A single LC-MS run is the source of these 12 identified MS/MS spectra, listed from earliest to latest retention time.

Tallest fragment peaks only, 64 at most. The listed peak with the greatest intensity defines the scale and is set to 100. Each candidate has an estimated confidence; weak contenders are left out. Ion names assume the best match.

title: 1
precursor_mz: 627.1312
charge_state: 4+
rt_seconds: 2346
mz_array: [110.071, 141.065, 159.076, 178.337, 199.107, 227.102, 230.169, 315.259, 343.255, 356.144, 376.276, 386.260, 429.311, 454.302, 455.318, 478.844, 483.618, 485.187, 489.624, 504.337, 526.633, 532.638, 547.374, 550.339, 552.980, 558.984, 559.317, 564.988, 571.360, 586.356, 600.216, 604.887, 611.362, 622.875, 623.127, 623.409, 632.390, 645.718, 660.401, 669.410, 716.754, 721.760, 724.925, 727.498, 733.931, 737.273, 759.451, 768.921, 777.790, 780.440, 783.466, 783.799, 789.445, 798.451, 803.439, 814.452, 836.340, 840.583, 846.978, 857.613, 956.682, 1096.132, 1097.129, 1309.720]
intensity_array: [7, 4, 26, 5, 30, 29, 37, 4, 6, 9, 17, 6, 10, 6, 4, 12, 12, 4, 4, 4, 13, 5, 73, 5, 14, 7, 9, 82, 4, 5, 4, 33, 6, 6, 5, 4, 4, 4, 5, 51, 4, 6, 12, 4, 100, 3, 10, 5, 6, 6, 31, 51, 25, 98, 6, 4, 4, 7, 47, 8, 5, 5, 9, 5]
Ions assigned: y1 (376.28); y3 (550.34); y4^2 (454.30); y7^2 (611.36); y11^3 (645.72); y13^3 (721.76); b1 (343.26); b3 (571.36); b5 (814.45); b6^2 (586.36); a1 (315.26); precursor-NH3^4 (622.88); cleaved tag (230.17); precursor-NH3^4 13C (623.13)
ID: [+229.1629]-IVENEK[+229.1629]INAEK[+229.1629]SSK[+229.1629]
P(correct): 90%
Formula: C99[13C]16H197N23[15N]4O33
Monoisotopic mass: 2504.4985 Da
Mass error: -1.1 ppm

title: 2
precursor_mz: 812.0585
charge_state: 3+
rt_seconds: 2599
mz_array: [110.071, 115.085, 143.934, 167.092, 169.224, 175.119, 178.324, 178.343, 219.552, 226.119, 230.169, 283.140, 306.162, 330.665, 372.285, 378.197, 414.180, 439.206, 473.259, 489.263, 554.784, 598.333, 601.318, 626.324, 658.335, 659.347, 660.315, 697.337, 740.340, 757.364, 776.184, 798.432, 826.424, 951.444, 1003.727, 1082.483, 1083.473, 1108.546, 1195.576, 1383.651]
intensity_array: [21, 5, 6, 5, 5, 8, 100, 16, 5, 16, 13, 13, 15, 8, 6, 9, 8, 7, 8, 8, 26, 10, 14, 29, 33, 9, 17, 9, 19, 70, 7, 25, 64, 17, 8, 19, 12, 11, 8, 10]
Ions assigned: y1 (175.12); y2 (306.16); y5 (660.32); y5^2 (330.67); y6 (757.36); y8 (951.44); y9 (1082.48); y10 (1195.58); y12 (1383.65); b2 (473.26); b3 (601.32); b4 (658.34); b6 (826.42); b9 (1108.55); y6-NH3 (740.34); y7-NH3^2 (439.21); a6 (798.43); int(PQ) (226.12); int(QGP) (283.14); int(PQGM) (414.18); imm(H) (110.07); cleaved tag (230.17)
ID: [+229.1629]-ENQGPAPQGMIMGHPPQEMR
P(correct): 99%
Formula: C99[13C]4H165N30[15N]O31S3
Monoisotopic mass: 2433.1554 Da
Mass error: -0.7 ppm

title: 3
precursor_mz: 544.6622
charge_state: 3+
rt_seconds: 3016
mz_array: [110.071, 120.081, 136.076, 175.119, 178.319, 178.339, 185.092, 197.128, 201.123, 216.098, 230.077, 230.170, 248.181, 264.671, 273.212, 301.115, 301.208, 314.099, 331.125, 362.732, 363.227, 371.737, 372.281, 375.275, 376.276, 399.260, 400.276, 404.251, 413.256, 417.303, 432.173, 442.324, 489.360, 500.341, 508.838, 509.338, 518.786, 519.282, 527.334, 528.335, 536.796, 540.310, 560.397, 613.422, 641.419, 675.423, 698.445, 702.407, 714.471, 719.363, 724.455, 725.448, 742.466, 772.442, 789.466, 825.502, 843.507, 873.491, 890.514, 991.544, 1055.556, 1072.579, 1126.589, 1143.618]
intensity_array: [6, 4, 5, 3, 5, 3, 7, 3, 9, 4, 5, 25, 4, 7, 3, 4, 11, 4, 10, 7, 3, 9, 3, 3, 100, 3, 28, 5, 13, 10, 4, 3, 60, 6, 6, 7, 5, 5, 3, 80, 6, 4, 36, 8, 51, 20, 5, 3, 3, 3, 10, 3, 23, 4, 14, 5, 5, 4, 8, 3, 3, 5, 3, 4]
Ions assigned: y1 (376.28); y2 (489.36); y3 (560.40); y4 (675.42); y5 (789.47); y6 (890.51); b1 (301.21); b2 (400.28); b3 (528.34); b4 (641.42); b5 (742.47); b6 (843.51); b8 (1072.58); b9 (1143.62); y5-NH3 (772.44); y6-NH3 (873.49); b5-H2O (724.46); b6-H2O (825.50); b8-NH3 (1055.56); b9-NH3 (1126.59); a1 (273.21); a2 (372.28); a3 (500.34); a4 (613.42); a5 (714.47); int(TN) (216.10); int(ND) (230.08); int(NDA) (301.12); int(TND) (331.13); int(TTND) (432.17); cleaved tag (230.17)
ID: [+229.1629]-AVQLTTNDAIK[+229.1629]
P(correct): 99%
Formula: C66[13C]8H128N16[15N]2O22
Monoisotopic mass: 1630.9660 Da
Mass error: -0.7 ppm

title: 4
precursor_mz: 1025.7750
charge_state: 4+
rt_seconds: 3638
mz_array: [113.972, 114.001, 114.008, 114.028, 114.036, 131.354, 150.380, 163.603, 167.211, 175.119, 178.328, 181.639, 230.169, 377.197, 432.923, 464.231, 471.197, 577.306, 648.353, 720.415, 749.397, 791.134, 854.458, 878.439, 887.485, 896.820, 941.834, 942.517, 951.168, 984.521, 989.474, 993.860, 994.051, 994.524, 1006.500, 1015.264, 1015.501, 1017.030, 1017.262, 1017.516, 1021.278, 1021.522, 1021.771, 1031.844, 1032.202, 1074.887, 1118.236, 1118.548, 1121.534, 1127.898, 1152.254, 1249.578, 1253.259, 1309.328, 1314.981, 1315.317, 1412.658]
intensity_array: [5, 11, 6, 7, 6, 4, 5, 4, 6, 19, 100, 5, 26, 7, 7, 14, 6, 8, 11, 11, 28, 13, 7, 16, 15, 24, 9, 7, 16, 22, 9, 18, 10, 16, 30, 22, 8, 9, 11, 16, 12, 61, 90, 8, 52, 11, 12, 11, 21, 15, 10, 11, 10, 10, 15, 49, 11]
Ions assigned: y1 (175.12); y3 (377.20); y4 (464.23); y5 (577.31); y6 (648.35); y7 (749.40); y8 (878.44); y9 (1006.50); y10 (1121.53); y11 (1249.58); y12 (1412.66); b4 (720.42); b17^3 (896.82); b18^3 (951.17); b19^3 (993.86); b20^3 (1032.20); b21^3 (1074.89); b28^3 (1309.33); y9-NH3 (989.47); precursor-H2O^4 (1021.28); precursor-NH3^4 (1021.52); cleaved tag (230.17); precursor-NH3^4 13C (1021.77)
ID: [+229.1629]-LVYDRETGK[+229.1629]PK[+229.1629]GYGFC[+57.0215]EYQDQETALSAMR
P(correct): 90%
Formula: C172[13C]12H286N43[15N]3O55S2
Monoisotopic mass: 4099.0752 Da
Mass error: -1.0 ppm

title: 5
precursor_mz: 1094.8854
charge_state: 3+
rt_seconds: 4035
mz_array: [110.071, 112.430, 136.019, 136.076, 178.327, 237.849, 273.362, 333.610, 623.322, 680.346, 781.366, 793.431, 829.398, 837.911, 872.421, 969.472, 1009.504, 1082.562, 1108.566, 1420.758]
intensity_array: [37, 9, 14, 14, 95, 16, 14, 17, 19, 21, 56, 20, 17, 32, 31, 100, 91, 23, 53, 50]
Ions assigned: y8 (872.42); y9 (969.47); y10 (1082.56); y13 (1420.76); b4 (680.35); b5 (793.43); b7 (1009.50); b8 (1108.57); b9^2 (623.32); b12^2 (781.37); b13^2 (837.91); b13-NH3^2 (829.40); imm(H) (110.07); imm(Y) (136.08)
ID: [+229.1629]-ASEYITDVHSNDLSTPQILPSNEGVNPR
P(correct): 90%
Formula: C138[13C]4H225N38[15N]O50
Monoisotopic mass: 3281.6367 Da
Mass error: -0.7 ppm

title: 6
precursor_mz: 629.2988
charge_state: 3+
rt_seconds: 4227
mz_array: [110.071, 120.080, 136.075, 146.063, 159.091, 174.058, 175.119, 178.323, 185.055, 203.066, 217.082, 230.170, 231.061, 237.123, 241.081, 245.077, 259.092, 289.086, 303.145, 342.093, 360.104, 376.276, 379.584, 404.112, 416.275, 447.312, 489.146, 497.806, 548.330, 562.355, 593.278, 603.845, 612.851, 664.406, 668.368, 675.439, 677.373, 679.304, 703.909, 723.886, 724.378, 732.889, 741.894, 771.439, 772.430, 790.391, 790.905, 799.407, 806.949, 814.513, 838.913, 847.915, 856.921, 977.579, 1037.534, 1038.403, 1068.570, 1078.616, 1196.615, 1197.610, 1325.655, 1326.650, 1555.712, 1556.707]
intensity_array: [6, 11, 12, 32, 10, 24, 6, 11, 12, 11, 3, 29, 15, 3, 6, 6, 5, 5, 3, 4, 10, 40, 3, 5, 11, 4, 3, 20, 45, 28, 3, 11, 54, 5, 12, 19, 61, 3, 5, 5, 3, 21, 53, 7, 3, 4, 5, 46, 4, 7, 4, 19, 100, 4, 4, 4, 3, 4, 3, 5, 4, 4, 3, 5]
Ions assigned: y1 (376.28); y2 (562.36); y3 (675.44); y4^2 (416.28); y5^2 (497.81); y6^2 (548.33); y7^2 (612.85); y8^2 (677.37); y9^2 (741.89); y10^2 (799.41); y11^2 (856.92); b1 (174.06); b2 (289.09); b3 (404.11); y4-NH3 (814.51); y5-NH3 (977.58); y6-NH3 (1078.62); y7-H2O^2 (603.85); y8-H2O^2 (668.37); y9-H2O^2 (732.89); y11-H2O^2 (847.92); a1 (146.06); int(DD-CO) (203.07); int(DE-CO) (217.08); int(DD) (231.06); int(EE-H2O) (241.08); int(DE) (245.08); int(EE) (259.09); int(DDE-H2O) (342.09); int(DDE) (360.10); int(DDEE) (489.15); imm(Y) (136.08); imm(W) (159.09); cleaved tag (230.17)
ID: [+42.0106]-MDDEEETYRLWK[+229.1629]
P(correct): 99%
Formula: C80[13C]4H125N18[15N]O28S
Monoisotopic mass: 1884.8767 Da
Mass error: -1.1 ppm

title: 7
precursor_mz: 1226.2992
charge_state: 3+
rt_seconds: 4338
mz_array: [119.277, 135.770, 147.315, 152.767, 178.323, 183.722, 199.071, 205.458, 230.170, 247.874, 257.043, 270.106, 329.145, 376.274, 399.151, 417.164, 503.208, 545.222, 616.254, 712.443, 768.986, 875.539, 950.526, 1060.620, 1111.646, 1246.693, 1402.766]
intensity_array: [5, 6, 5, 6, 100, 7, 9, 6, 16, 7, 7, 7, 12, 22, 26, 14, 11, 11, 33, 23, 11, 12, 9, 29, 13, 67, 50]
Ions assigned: y1 (376.27); y11^2 (712.44); y12^2 (768.99); y14^2 (875.54); y18^2 (1060.62); y22^2 (1246.69); y25^2 (1402.77); b4 (417.16); b5 (545.22); b6 (616.25); b3-H2O (270.11); b4-H2O (399.15); int(EQA) (329.15); cleaved tag (230.17)
ID: [+42.0106]-ASSEQAEQPSQPSSTPGSENVLPREPLIATAVK[+229.1629]
P(correct): 90%
Formula: C154[13C]4H259N42[15N]O57
Monoisotopic mass: 3675.8795 Da
Mass error: -1.0 ppm

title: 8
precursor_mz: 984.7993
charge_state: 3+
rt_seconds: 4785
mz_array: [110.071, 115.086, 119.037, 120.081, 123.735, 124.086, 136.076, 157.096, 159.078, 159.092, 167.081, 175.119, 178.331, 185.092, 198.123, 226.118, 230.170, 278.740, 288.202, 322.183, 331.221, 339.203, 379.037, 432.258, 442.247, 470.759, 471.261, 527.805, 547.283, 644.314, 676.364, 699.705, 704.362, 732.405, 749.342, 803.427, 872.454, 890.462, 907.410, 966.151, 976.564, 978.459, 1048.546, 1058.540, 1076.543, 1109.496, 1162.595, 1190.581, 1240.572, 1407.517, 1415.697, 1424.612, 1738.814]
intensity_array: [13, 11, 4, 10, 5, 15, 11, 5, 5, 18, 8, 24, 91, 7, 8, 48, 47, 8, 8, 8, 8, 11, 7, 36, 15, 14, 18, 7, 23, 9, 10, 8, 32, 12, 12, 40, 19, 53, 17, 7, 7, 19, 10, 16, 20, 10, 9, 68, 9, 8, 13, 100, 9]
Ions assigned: y1 (175.12); y4 (432.26); y5 (547.28); y7 (749.34); y9 (907.41); y10 (978.46); y11 (1109.50); y14 (1424.61); b1 (331.22); b4 (704.36); b5 (803.43); b6 (890.46); b7 (1076.54); b8 (1190.58); b10 (1415.70); b6-H2O (872.45); b7-H2O (1058.54); a4 (676.36); a7 (1048.55); a8 (1162.60); int(PS-CO) (157.10); int(AS) (159.08); int(PS-H2O) (167.08); int(PS) (185.09); int(PQ-CO) (198.12); int(PQ) (226.12); int(PQI) (339.20); imm(W) (159.09); cleaved tag (230.17)
ID: [+229.1629]-TVNC[+57.0215]VSWNPQIPSMMASASDDGTVR
P(correct): 99%
Formula: C120[13C]4H199N34[15N]O42S3
Monoisotopic mass: 2951.3779 Da
Mass error: -0.6 ppm

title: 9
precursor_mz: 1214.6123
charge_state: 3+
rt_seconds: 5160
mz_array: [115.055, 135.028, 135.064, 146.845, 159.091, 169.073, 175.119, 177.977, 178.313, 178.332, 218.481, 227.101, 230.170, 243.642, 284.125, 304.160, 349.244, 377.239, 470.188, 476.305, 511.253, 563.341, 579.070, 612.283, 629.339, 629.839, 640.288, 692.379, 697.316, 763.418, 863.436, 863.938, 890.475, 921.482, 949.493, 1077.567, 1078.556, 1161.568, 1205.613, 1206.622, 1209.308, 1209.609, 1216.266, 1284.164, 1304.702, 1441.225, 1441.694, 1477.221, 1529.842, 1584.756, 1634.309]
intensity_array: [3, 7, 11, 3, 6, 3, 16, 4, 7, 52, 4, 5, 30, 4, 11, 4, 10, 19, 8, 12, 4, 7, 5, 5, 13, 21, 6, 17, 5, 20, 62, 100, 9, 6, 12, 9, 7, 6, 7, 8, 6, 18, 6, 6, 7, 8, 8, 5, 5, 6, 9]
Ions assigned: y1 (175.12); y2 (304.16); y7 (890.48); y11^2 (629.34); y17^2 (863.44); b1 (377.24); b2 (476.31); b3 (563.34); b4 (692.38); b5 (763.42); b6 (949.49); b7 (1077.57); b8 (1205.61); b9 (1304.70); a1 (349.24); imm(W) (159.09); cleaved tag (230.17); y17^2 13C (863.94); b8 13C (1206.62)
ID: [+229.1629]-FVSEAWQQVQQQLDGGPAGEGGPRPVQYVER
P(correct): 90%
Formula: C158[13C]4H246N45[15N]O50
Monoisotopic mass: 3640.8225 Da
Mass error: -2.1 ppm

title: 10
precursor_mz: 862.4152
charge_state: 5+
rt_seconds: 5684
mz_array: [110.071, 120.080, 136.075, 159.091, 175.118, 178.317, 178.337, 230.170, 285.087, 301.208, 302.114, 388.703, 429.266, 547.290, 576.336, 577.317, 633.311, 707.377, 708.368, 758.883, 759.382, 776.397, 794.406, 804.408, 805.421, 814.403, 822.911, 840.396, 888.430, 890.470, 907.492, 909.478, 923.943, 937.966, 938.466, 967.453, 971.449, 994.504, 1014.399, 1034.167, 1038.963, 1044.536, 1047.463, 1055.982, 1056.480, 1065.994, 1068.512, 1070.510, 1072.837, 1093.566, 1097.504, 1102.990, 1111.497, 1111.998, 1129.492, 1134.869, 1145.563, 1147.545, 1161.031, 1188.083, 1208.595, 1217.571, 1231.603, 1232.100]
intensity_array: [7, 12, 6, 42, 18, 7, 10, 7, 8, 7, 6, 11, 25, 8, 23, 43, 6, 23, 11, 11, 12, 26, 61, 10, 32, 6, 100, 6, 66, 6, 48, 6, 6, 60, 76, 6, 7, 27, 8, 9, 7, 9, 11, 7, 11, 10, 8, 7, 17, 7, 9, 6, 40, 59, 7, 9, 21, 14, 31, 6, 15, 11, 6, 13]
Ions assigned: y1 (175.12); y5 (577.32); y7 (805.42); y10 (1145.56); y12^2 (708.37); y13^2 (758.88); y15^2 (822.91); y16^2 (888.43); y17^2 (937.97); y18^2 (994.50); y21^2 (1188.08); y22^2 (1231.60); y28^3 (1034.17); b1 (301.21); b2 (429.27); b3 (576.34); b4 (707.38); b5 (794.41); b6 (907.49); b7 (1093.57); b8 (1208.60); b14^2 (923.94); b15^2 (967.45); b16^2 (1047.46); b17^2 (1111.50); b18^2 (1161.03); b19^2 (1217.57); y15-NH3^2 (814.40); b5-H2O (776.40); b6-NH3 (890.47); b16-NH3^2 (1038.96); b17-NH3^2 (1102.99); int(WD) (302.11); imm(H) (110.07); imm(F) (120.08); imm(W) (159.09); cleaved tag (230.17); y13^2 13C (759.38); y17^2 13C (938.47); b17^2 13C (1112.00); y22^2 13C (1232.10)
ID: [+229.1629]-AQFMSLWDGLDTDHSC[+57.0215]QVIVMGATNRPQDLDSAIMR
P(correct): 99%
Formula: C180[13C]4H292N51[15N]O59S4
Monoisotopic mass: 4307.0435 Da
Mass error: -0.9 ppm

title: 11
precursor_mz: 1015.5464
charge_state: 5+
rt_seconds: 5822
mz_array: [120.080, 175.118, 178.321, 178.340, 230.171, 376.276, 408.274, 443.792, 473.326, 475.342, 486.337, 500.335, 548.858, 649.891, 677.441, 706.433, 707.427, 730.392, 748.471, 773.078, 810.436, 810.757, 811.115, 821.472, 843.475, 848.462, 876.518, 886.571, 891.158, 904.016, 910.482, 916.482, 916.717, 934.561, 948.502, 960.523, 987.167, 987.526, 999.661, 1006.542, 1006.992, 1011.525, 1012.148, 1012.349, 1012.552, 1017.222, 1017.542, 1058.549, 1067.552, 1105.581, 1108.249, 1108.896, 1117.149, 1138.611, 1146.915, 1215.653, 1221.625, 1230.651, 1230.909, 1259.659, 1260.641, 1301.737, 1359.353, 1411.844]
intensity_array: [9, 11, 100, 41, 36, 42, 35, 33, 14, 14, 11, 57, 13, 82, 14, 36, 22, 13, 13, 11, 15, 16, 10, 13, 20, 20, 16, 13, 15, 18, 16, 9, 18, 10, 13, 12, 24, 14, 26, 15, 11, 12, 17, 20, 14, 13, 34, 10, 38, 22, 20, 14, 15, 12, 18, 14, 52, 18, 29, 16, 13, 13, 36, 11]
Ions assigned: y1 (376.28); y4 (707.43); y5 (821.47); y6 (934.56); y12^2 (904.02); y18^2 (1260.64); y22^3 (1017.22); y24^3 (1108.25); y27^3 (1221.63); b3^2 (408.27); b4 (886.57); b4^2 (443.79); b5 (999.66); b5^2 (500.34); b6^2 (548.86); b8^2 (649.89); b9 (1411.84); b9^2 (706.43); b12^2 (876.52); y14-NH3^2 (1017.54); precursor-NH3^5 (1012.15); imm(F) (120.08); cleaved tag (230.17); precursor-NH3^5 13C (1012.35); precursor-NH3^5 13C2 (1012.55)
ID: [+229.1629]-IK[+229.1629]DALPSDLPQDLC[+57.0215]PLYRPGEWEDLASEK[+229.1629]DINPFSK[+229.1629]
P(correct): 90%
Formula: C218[13C]16H366N50[15N]4O68S
Monoisotopic mass: 5072.6980 Da
Mass error: -0.5 ppm

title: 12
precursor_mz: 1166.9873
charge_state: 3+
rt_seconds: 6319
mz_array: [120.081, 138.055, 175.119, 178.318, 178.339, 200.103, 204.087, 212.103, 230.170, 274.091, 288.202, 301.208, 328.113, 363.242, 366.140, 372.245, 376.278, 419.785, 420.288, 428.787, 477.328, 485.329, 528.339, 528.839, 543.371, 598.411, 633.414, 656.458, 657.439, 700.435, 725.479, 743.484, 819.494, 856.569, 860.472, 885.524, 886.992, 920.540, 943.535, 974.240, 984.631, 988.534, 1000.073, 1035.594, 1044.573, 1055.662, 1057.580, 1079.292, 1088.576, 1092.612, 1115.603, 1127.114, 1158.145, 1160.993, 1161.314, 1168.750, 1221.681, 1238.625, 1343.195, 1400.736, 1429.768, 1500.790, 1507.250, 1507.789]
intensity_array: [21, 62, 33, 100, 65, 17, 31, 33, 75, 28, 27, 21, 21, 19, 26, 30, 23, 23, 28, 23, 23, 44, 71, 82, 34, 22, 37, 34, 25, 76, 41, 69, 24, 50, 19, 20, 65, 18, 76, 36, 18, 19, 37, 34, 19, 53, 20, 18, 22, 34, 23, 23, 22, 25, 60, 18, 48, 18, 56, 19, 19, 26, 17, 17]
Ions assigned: y1 (175.12); y2 (288.20); y6 (700.44); y9 (943.54); y10 (1044.57); y11 (1115.60); y14 (1429.77); y15 (1500.79); y22^2 (1221.68); y28^2 (1507.79); b1 (301.21); b2 (372.25); b3 (485.33); b4 (598.41); b7 (885.52); b9 (1057.58); b14^2 (886.99); b16^2 (1000.07); b17^2 (1035.59); b18^2 (1092.61); b19-H2O^2 (1127.11); precursor-H2O^3 (1160.99); precursor-NH3^3 (1161.31); cleaved tag (230.17)
ID: [+229.1629]-AAIISAEGDSK[+229.1629]AAELIANSLATAGDGLIELR
P(correct): 99%
Formula: C146[13C]8H262N38[15N]2O51
Monoisotopic mass: 3497.9347 Da
Mass error: +1.5 ppm

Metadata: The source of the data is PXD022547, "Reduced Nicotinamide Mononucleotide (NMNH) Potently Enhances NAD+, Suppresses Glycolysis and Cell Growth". Sampled organism(s): Homo sapiens. Conditions of this sample: material: cultured cells. Proteins were cut into peptides with trypsin. Mass spectrometer Orbitrap Fusion Lumos, fragmentation HCD.